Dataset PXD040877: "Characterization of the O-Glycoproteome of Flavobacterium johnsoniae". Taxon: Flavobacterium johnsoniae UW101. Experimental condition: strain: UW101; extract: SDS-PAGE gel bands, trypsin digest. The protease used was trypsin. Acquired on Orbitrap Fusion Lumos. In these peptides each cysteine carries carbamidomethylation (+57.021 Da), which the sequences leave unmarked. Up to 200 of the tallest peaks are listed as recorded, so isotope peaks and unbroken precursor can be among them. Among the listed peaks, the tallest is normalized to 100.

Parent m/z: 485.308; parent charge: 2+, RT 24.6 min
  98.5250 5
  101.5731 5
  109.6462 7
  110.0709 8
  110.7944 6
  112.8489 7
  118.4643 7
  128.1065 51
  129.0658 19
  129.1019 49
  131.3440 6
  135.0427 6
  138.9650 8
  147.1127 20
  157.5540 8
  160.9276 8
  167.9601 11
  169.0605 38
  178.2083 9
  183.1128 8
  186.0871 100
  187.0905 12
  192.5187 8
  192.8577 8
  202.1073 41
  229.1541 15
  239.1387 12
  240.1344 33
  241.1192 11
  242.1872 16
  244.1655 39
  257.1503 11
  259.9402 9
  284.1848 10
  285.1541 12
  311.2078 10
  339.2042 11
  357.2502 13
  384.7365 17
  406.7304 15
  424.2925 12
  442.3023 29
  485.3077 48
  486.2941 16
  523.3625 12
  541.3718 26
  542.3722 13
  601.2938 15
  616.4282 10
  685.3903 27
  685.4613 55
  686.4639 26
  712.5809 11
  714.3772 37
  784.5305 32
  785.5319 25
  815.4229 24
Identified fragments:
147.11: y1
244.17: y2
357.25: y3
685.46: y6
784.53: y7
186.09: b2
285.15: b3
129.10: y1-H2O
169.06: b2-NH3
485.31: parent++
442.30: internal SLKL
187.09: b2 iso1
686.46: y6 iso1
785.53: y7 iso1
Rank 1: GQVSLKLPK [98%]
Monoisotopic mass: 968.6019 Da | Share of listed intensity explained: 45% | Order not shown by the fragments: G1-Q2, S4-K6